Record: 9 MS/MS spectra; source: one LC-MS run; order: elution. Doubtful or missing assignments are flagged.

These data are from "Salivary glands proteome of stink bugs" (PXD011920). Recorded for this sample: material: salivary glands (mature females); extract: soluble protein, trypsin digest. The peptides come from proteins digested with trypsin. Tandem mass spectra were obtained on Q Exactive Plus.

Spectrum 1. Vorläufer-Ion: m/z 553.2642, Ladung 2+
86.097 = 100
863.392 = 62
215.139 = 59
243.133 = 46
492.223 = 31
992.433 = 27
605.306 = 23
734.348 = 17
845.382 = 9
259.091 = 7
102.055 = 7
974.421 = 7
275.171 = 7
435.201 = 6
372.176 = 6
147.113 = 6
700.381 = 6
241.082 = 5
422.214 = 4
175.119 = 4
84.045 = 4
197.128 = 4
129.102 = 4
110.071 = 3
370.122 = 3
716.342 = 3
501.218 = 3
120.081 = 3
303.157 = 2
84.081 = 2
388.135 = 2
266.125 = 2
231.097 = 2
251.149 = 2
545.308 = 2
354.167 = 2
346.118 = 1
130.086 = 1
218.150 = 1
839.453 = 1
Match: LEEELEGMR
Match confidence: 60%
Alternatives: LEEENC(cam)ALK (confidence 35%)
More than one peptide fits the precursor and some of the fragments.
Peaks accounted for, assuming the first:
86.097 = 100 <immonium L/I>
863.392 = 62 <y7+>
215.139 = 59 <a2+>
243.133 = 46 <b2+>
492.223 = 31 <y4+>
992.433 = 27 <y8+>
605.306 = 23 <y5+>
734.348 = 17 <y6+>
845.382 = 9 <y7-H2O+>
259.091 = 7 <internal-EE>
102.055 = 7 <immonium E>
974.421 = 7 <y8-H2O+>
275.171 = 7 <n/a>
435.201 = 6 <n/a>
372.176 = 6 <b3+>
147.113 = 6 <n/a>
700.381 = 6 <n/a>
241.082 = 5 <internal-EE-H2O>
422.214 = 4 <n/a>
175.119 = 4 <y1+>
84.045 = 4 <immonium E-H2O>
197.128 = 4 <n/a>
129.102 = 4 <n/a>
110.071 = 3 <n/a>
370.122 = 3 <internal-EEE-H2O>
716.342 = 3 <y6-H2O+>
501.218 = 3 <b4+>
120.081 = 3 <n/a>
303.157 = 2 <y5++>
84.081 = 2 <n/a>
388.135 = 2 <internal-EEE>
266.125 = 2 <n/a>
231.097 = 2 <internal-EE-CO>
251.149 = 2 <n/a>
545.308 = 2 <n/a>
354.167 = 2 <b3-H2O+>
346.118 = 1 <n/a>
130.086 = 1 <n/a>
218.150 = 1 <n/a>
839.453 = 1 <n/a>

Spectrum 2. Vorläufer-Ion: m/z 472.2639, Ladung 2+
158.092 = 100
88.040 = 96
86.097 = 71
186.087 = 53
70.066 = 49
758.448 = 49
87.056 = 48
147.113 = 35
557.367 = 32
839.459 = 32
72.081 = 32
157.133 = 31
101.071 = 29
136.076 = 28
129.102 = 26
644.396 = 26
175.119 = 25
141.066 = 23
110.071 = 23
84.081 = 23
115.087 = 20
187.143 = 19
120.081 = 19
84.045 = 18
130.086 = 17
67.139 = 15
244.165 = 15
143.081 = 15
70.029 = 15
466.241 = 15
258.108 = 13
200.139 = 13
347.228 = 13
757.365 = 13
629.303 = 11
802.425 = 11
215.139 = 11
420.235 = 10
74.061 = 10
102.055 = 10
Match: unknown

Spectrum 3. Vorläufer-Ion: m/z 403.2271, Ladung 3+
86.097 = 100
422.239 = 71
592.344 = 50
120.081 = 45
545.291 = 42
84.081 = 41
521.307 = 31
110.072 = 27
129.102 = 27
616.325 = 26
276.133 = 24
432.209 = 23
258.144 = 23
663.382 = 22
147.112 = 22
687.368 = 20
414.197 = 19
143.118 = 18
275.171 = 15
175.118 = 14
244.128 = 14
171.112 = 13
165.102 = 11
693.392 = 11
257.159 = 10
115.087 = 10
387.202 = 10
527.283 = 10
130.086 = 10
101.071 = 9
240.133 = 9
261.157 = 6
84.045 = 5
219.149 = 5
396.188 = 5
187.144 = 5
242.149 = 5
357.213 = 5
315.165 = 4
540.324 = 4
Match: KETGVTAFINK
Match confidence: 95%
Molecular formula: C54H90N14O17; Calculated mass: 1206.6608 Da; Intensity explained: 54%
Peaks accounted for:
86.097 = 100 <immonium L/I>
422.239 = 71 <n/a>
592.344 = 50 <y5+>
120.081 = 45 <immonium F>
545.291 = 42 <n/a>
84.081 = 41 <immonium K-NH3>
521.307 = 31 <y4+>
110.072 = 27 <n/a>
129.102 = 27 <y1-H2O+>
616.325 = 26 <b6+>
276.133 = 24 <n/a>
432.209 = 23 <n/a>
258.144 = 23 <b2+>
663.382 = 22 <n/a>
147.112 = 22 <y1+>
687.368 = 20 <b7+>
414.197 = 19 <n/a>
143.118 = 18 <n/a>
275.171 = 15 <n/a>
175.118 = 14 <n/a>
244.128 = 14 <y2-NH3+>
171.112 = 13 <n/a>
165.102 = 11 <n/a>
693.392 = 11 <y6+>
257.159 = 10 <n/a>
115.087 = 10 <n/a>
387.202 = 10 <n/a>
527.283 = 10 <n/a>
130.086 = 10 <y1-NH3+>
101.071 = 9 <n/a>
240.133 = 9 <b2-H2O+>
261.157 = 6 <y2+>
84.045 = 5 <immonium E-H2O>
219.149 = 5 <n/a>
396.188 = 5 <n/a>
187.144 = 5 <n/a>
242.149 = 5 <n/a>
357.213 = 5 <y3-NH3+>
315.165 = 4 <n/a>
540.324 = 4 <n/a>

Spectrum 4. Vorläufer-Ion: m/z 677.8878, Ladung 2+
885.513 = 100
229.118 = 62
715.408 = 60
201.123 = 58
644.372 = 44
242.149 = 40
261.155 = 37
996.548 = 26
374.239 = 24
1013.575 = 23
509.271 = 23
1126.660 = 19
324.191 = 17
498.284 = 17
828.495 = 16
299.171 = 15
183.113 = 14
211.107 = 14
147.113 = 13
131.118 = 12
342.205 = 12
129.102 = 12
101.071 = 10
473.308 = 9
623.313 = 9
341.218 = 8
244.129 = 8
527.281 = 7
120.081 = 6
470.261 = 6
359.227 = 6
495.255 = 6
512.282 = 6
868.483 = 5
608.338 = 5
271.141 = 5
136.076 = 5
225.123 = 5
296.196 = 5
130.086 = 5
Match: no peptide assigned

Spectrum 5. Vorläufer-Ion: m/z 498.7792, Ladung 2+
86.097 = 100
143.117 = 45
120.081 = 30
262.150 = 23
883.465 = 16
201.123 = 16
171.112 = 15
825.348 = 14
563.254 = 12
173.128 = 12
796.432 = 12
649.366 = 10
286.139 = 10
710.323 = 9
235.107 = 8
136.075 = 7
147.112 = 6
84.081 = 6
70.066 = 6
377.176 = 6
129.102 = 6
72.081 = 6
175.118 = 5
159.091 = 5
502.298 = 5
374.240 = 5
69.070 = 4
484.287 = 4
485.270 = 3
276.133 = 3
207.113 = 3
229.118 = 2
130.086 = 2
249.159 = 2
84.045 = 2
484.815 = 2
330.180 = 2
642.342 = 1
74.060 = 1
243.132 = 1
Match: ISFFQNLK
Match confidence: 98%
Molecular formula: C48H73N11O12; Calculated mass: 995.5440 Da; Intensity explained: 59%
Peaks accounted for:
86.097 = 100 <immonium L/I>
143.117 = 45 <n/a>
120.081 = 30 <immonium F>
262.150 = 23 <n/a>
883.465 = 16 <y7+>
201.123 = 16 <b2+>
171.112 = 15 <n/a>
825.348 = 14 <n/a>
563.254 = 12 <n/a>
173.128 = 12 <a2+>
796.432 = 12 <y6+>
649.366 = 10 <y5+>
286.139 = 10 <n/a>
710.323 = 9 <n/a>
235.107 = 8 <internal-SF>
136.075 = 7 <n/a>
147.112 = 6 <y1+>
84.081 = 6 <immonium K-NH3>
70.066 = 6 <n/a>
377.176 = 6 <n/a>
129.102 = 6 <y1-H2O+>
72.081 = 6 <n/a>
175.118 = 5 <n/a>
159.091 = 5 <n/a>
502.298 = 5 <y4+>
374.240 = 5 <y3+>
69.070 = 4 <n/a>
484.287 = 4 <y4-H2O+>
485.270 = 3 <y4-NH3+>
276.133 = 3 <internal-FQ>
207.113 = 3 <internal-SF-CO>
229.118 = 2 <n/a>
130.086 = 2 <y1-NH3+>
249.159 = 2 <n/a>
84.045 = 2 <immonium Q-NH3>
484.815 = 2 <n/a>
330.180 = 2 <b3-H2O+>
642.342 = 1 <n/a>
74.060 = 1 <n/a>
243.132 = 1 <n/a>

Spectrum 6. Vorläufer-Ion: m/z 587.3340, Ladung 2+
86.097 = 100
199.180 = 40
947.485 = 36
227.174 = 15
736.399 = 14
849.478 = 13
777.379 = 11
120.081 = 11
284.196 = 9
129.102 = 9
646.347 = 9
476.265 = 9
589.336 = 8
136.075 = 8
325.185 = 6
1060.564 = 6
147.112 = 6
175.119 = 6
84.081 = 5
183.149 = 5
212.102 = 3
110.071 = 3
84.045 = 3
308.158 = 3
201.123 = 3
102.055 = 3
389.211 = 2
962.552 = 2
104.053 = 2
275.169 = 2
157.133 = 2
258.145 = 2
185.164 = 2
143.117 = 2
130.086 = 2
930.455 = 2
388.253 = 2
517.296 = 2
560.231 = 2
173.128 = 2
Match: ILGLMEEIQK
Match confidence: 98%
Molecular formula: C52H92N12O16S; Calculated mass: 1172.6475 Da; Intensity explained: 69%
Peaks accounted for:
86.097 = 100 <immonium L/I>
199.180 = 40 <a2+>
947.485 = 36 <y8+>
227.174 = 15 <b2+>
736.399 = 14 <n/a>
849.478 = 13 <n/a>
777.379 = 11 <y6+>
120.081 = 11 <n/a>
284.196 = 9 <b3+>
129.102 = 9 <y1-H2O+>
646.347 = 9 <n/a>
476.265 = 9 <n/a>
589.336 = 8 <n/a>
136.075 = 8 <n/a>
325.185 = 6 <n/a>
1060.564 = 6 <y9+>
147.112 = 6 <y1+>
175.119 = 6 <n/a>
84.081 = 5 <immonium K-NH3>
183.149 = 5 <n/a>
212.102 = 3 <n/a>
110.071 = 3 <n/a>
84.045 = 3 <immonium E-H2O>
308.158 = 3 <n/a>
201.123 = 3 <n/a>
102.055 = 3 <immonium E>
389.211 = 2 <n/a>
962.552 = 2 <n/a>
104.053 = 2 <immonium M>
275.169 = 2 <y2+>
157.133 = 2 <n/a>
258.145 = 2 <y2-NH3+>
185.164 = 2 <n/a>
143.117 = 2 <n/a>
130.086 = 2 <y1-NH3+>
930.455 = 2 <y8-NH3+>
388.253 = 2 <y3+>
517.296 = 2 <y4+>
560.231 = 2 <n/a>
173.128 = 2 <n/a>

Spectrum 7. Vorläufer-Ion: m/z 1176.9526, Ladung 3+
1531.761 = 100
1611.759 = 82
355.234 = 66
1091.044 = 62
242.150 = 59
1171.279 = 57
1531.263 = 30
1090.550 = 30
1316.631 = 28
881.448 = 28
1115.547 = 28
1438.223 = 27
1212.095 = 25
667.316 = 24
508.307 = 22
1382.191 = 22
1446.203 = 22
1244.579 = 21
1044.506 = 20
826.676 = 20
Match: QILLGIQDLLNEPNIKDPAQAEAYTIYSQNR
Match confidence: 90%
Molecular formula: C156H250N42O51; Calculated mass: 3527.8260 Da; Intensity explained: 75%
Peaks accounted for:
1531.761 = 100 <y27++ M+1>
1611.759 = 82 <y14+>
355.234 = 66 <b3+>
1091.044 = 62 <n/a>
242.150 = 59 <b2+>
1171.279 = 57 <precursor-NH3+++>
1531.263 = 30 <y27++>
1090.550 = 30 <n/a>
1316.631 = 28 <n/a>
881.448 = 28 <y7+>
1115.547 = 28 <y9+>
1438.223 = 27 <n/a>
1212.095 = 25 <n/a>
667.316 = 24 <y5+>
508.307 = 22 <b5-NH3+>
1382.191 = 22 <y24++>
1446.203 = 22 <y25++>
1244.579 = 21 <y10+>
1044.506 = 20 <y8+>
826.676 = 20 <n/a>

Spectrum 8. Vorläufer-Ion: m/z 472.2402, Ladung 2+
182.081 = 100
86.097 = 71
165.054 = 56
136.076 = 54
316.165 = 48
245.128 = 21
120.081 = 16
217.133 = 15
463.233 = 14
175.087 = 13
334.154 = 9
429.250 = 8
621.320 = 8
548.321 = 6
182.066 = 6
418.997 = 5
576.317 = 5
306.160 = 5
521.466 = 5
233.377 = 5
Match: no peptide assigned

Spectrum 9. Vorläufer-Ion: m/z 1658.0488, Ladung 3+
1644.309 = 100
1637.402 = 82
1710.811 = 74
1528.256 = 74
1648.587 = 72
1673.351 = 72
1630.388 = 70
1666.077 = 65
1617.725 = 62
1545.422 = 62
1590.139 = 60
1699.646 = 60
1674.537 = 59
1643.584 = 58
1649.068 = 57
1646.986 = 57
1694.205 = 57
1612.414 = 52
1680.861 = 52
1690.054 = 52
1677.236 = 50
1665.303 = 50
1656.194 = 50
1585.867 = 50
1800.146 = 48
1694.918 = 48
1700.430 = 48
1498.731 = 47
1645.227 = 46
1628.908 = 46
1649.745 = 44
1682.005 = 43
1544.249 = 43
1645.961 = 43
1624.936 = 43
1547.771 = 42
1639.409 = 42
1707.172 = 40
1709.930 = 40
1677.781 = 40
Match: unidentified